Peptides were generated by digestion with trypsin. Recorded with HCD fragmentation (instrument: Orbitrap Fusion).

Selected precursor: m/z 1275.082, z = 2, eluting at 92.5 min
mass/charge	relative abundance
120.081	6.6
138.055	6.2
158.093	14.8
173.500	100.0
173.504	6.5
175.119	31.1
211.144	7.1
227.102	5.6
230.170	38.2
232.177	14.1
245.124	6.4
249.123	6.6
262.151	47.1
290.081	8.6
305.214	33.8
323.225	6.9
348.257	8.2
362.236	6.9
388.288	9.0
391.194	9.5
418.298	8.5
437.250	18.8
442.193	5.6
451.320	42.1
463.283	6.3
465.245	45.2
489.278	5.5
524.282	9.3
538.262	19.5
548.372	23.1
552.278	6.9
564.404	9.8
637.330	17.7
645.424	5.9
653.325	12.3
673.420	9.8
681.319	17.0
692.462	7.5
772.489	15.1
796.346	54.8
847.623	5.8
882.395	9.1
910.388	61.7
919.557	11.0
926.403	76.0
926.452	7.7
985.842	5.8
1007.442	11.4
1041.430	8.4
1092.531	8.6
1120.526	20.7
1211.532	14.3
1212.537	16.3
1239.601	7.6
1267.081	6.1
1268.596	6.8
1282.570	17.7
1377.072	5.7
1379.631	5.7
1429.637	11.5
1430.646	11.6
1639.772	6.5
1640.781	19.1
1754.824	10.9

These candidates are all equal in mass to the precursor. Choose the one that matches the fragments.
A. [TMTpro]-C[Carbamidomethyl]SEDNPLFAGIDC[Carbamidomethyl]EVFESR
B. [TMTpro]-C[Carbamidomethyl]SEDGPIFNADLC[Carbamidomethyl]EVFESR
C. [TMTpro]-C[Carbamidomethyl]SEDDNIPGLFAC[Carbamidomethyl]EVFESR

Option A: [TMTpro]-C[Carbamidomethyl]SEDNPLFAGIDC[Carbamidomethyl]EVFESR.

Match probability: 0.99
Interpreted peaks: F immonium = 120.081; y1-NH3+ = 158.093; y1+ = 175.119; int. PL = 211.144; y2-NH3+ = 245.124; y2+ = 262.151; int. C[Carbamidomethyl]E = 290.081; tag ion = 305.214; y3+ = 391.194; a1+ = 437.250; b1+ = 465.245; a2+ = 524.282; y4+ = 538.262; b2+ = 552.278; y5+ = 637.330; a3+ = 653.325; b3+ = 681.319; b4+ = 796.346; a5+ = 882.395; b5+ = 910.388; y7+ = 926.403; b6+ = 1007.442; y8+ = 1041.430; a7+ = 1092.531; b7+ = 1120.526; y10+ = 1211.532; y10+ iso1 = 1212.537; y11+ = 1282.570; y12+ = 1429.637; y12+ iso1 = 1430.646; y14+ = 1639.772